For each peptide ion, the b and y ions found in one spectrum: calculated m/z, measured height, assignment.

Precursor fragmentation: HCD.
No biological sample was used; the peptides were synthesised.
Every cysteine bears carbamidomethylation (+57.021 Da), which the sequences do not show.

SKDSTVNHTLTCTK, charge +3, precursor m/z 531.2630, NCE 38
147.113 440 y1
216.134 519 b2
248.160 579 y2
331.161 300 b3
362.189 10 y6(2+)
408.191 609 y3
418.193 30 b4
430.718 220 y7(2+)
485.733 40 b9(2+)
487.740 190 y8(2+)
509.239 789 y4
537.274 100 y9(2+)
587.798 140 y10(2+)
618.309 90 b6
622.323 859 y5
631.314 270 y11(2+)
688.827 470 y12(2+)
723.371 999 y6
732.352 170 b7
860.429 430 y7
869.411 60 b8
970.459 40 b9
974.472 450 y8
1073.541 110 y9
1174.589 20 y10

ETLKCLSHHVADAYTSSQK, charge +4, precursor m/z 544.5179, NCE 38
147.113 384 y1
231.098 154 b2
275.171 128 y2
275.645 51 y5(2+)
357.177 51 y6(2+)
362.203 435 y3
449.235 871 y4
550.283 999 y5
553.774 230 b9(2+)
603.308 128 b10(2+)
632.307 26 b5
638.827 51 b11(2+)
696.340 538 b12(2+)
713.346 128 y6
731.859 179 b13(2+)
899.411 26 y8
969.482 230 b8

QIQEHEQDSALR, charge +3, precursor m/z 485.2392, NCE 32
175.119 475 y1
242.150 98 b2
288.203 279 y2
359.240 377 y3
383.180 33 b6(2+)
446.272 999 y4
478.233 704 y8(2+)
542.755 180 y9(2+)
561.299 802 y5
606.784 197 y10(2+)
663.326 115 y11(2+)
689.358 786 y6
765.353 49 b6
818.400 770 y7
955.459 164 y8
1084.502 33 y9

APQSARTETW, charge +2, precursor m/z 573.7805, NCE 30
169.097 150 b2
205.097 200 y1
297.156 50 b3
306.145 180 y2
384.188 30 b4
421.212 70 b8(2+)
471.736 40 b9(2+)
538.262 999 y9(2+)
692.336 50 y5
763.373 130 y6
841.416 110 b8
850.405 509 y7
942.464 220 b9
978.464 350 y8

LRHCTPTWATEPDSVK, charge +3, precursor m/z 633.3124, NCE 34
147.113 290 y1
204.129 70 b3(2+)
246.181 70 y2
270.192 120 b2
284.145 80 b4(2+)
333.213 200 y3
334.668 150 b5(2+)
383.195 40 b6(2+)
407.251 140 b3
433.719 180 b7(2+)
448.240 40 y4
526.758 80 b8(2+)
545.293 999 y5
562.277 70 b9(2+)
567.282 140 b4
615.804 30 y11(2+)
668.330 480 b5
674.336 170 y6
775.383 500 y7
783.362 60 b13(2+)
846.420 599 y8
866.430 300 b7
1032.500 280 y9
1123.547 40 b9
1133.547 80 y10
1230.600 50 y11

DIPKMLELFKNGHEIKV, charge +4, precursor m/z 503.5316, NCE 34
118.086 276 y1
228.134 23 y6(3+)
229.118 356 b2
246.181 471 y2
313.187 34 y5(2+)
357.870 34 y9(3+)
359.265 172 y3
395.564 69 y10(3+)
398.719 57 y7(2+)
454.266 34 b4
462.767 172 y8(2+)
488.308 80 y4
519.953 69 y13(3+)
536.301 299 y9(2+)
562.652 287 y14(3+)
585.307 69 b5
592.843 184 y10(2+)
595.003 999 y15(3+)
608.344 23 b10(2+)
625.367 57 y5
657.364 161 y11(2+)
665.365 34 b11(2+)
682.388 69 y6
698.391 46 b6
713.906 195 y12(2+)
779.427 482 y13(2+)
796.431 149 y7
827.433 69 b7
843.474 195 y14(2+)
924.526 69 y8
940.517 23 b8
1071.595 57 y9
1184.679 23 y10

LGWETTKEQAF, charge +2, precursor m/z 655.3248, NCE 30
166.086 999 y1
171.113 190 b2
237.123 609 y2
357.192 470 b3
365.182 60 y3
473.237 70 b8(2+)
486.235 320 b4
537.267 150 b9(2+)
570.272 140 y9(2+)
572.785 90 b10(2+)
587.282 90 b5
622.320 240 y5
688.330 60 b6
723.367 390 y6
816.425 50 b7
824.415 859 y7
945.468 150 b8
953.457 589 y8
1073.526 270 b9
1139.537 80 y9
1144.563 140 b10
1196.558 250 y10

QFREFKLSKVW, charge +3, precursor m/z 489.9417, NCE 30
205.097 819 y1
304.166 200 y2
316.692 80 y5(2+)
454.274 240 y7(2+)
475.266 190 b7(2+)
518.782 90 b8(2+)
519.293 509 y4
561.278 310 b4
582.830 440 b9(2+)
596.846 80 y9(2+)
632.377 999 y5
670.380 150 y10(2+)
708.346 320 b5
836.441 170 b6

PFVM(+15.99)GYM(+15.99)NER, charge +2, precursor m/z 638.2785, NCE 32
175.119 120 y1
245.128 999 b2
304.162 20 y2
344.197 270 b3
418.204 70 y3
466.684 90 y7(2+)
491.232 90 b4
516.218 60 y8(2+)
548.254 20 b5
565.240 70 y4
589.752 20 y9(2+)
711.317 20 b6
728.303 60 y5
785.325 430 y6
932.360 300 y7
1031.428 240 y8
1178.497 90 y9

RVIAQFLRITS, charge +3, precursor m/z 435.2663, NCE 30
106.050 320 y1
207.098 120 y2
256.177 260 b2
369.261 799 b3
440.298 999 b4
476.283 380 y4
492.809 579 b8(2+)
549.351 120 b9(2+)
568.357 739 b5
589.367 849 y5
599.875 160 b10(2+)
715.425 170 b6
736.435 809 y6